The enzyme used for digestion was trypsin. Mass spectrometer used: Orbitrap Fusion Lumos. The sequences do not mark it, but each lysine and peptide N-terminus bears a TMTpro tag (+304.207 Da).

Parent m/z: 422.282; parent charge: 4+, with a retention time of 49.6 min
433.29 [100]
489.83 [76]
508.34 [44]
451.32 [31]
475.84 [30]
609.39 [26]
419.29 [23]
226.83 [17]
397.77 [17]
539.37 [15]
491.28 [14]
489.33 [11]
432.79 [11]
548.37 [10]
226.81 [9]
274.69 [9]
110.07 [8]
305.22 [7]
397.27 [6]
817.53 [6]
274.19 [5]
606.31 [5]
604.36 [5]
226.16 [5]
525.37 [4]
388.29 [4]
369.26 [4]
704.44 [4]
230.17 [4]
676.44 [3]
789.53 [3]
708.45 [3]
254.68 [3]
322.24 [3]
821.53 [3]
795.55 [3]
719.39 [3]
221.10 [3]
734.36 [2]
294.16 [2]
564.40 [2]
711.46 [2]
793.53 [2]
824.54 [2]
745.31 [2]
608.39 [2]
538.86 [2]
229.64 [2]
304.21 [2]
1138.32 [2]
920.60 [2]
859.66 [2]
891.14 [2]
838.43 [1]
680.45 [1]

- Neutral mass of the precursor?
  Applying (m/z − 1.00728) × 4 yields 1685.099 Da.

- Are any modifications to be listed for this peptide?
  No.

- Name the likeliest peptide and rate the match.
  - KGAIVTGK: 99%

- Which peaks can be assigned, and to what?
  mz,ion
226.16,y1 2+
254.68,y2 2+
305.22,whole tag
369.26,b1 2+
397.77,b2 2+
433.29,b3 2+
451.32,y1
489.83,b4 2+
508.34,y2
539.37,b5 2+
609.39,y3